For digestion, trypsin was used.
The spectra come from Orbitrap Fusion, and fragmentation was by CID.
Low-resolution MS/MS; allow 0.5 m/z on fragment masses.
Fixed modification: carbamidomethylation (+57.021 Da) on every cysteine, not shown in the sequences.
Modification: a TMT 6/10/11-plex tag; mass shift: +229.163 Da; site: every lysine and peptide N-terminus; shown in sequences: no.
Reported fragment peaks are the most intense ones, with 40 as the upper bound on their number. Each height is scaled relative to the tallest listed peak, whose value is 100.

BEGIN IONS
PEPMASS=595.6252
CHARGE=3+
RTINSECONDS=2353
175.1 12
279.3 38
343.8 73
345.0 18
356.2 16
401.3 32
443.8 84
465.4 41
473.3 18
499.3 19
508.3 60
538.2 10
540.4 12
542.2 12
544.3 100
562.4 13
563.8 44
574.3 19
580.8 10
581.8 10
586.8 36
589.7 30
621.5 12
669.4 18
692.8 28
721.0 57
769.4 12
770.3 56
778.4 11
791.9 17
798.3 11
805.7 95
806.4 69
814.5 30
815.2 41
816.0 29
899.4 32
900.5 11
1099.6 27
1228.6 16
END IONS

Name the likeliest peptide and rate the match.
DGAAPEEAEERPER [confident]

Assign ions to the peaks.
175.1: y1, 279.3: y4 2+, 343.8: y5 2+, 345.0: b1, 401.3: y3, 443.8: y7 2+, 473.3: b3, 499.3: y8-H2O 2+, 508.3: y8 2+, 540.4: y4-NH3, 544.3: b4, 589.7: precursor-H2O 3+, 621.5: y10 2+, 669.4: y5-NH3, 692.8: b11 2+ or y12 2+, 721.0: y13 2+, 770.3: b6, 798.3: y6-NH3, 805.7: b13 2+, 815.2: y6, 899.4: b7, 900.5: b7 isotope, 1099.6: b9, 1228.6: b10

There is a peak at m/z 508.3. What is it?
The m/z 508.3 peak is y8 2+, meaning the last 8 residues (EAEERPER), charge 2+.

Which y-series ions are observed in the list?
y1, y3, y4, y5, y6, y7, y8, y10 and y13.

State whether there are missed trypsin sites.
No missed sites.